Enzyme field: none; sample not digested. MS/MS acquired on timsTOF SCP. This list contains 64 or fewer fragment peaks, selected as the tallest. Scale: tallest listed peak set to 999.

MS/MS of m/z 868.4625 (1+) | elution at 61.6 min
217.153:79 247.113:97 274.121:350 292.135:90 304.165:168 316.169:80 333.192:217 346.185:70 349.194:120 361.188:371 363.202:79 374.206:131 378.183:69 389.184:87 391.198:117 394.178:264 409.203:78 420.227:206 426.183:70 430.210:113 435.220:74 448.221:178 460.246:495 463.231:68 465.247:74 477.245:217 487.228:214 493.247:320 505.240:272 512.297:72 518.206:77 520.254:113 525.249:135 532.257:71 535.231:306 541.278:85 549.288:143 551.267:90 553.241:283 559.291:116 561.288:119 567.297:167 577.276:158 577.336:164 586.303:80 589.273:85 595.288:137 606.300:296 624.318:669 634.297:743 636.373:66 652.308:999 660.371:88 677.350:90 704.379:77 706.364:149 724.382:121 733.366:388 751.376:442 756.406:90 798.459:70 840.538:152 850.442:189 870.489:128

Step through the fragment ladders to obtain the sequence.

The precursor m/z of 868.4625 at charge 1+ translates to a neutral mass of 867.455 Da.

Beginning at a proton (1.007), read the b ions from the N-terminus:
b(n) 292.135: +291.128 = a gap consistent with Q + Y
b(n) 391.198: +99.063 = V
b(n) 448.221: +57.023 = G
b(n) 505.240: +57.019 = G
b(n) 652.308: +147.068 = F
b(n) 751.376: +99.068 = V
Spacing between the final b ion and MH+ minus water: 99.08 = V

Reading, N- to C-terminus: [291.128]VGGFVV (unresolved stretches are given as masses).

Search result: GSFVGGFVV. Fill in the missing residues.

291.128 Da is GSF, whose residues add up to 291.122.
Calculated mass 867.449 Da; observed 867.455 Da.

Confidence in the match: confident
Fragment ions:
* 217.15 = y2
* 577.34 = y6
* 292.14 = b3
* 391.20 = b4
* 448.22 = b5
* 505.24 = b6
* 652.31 = b7
* 751.38 = b8
* 430.21 = b5-18
* 487.23 = b6-18
* 634.30 = b7-18
* 733.37 = b8-18
* 363.20 = a4
* 420.23 = a5
* 477.25 = a6
* 624.32 = a7
* 850.44 = precursor-18
* 304.17 = int. FVG
* 361.19 = int. FVGG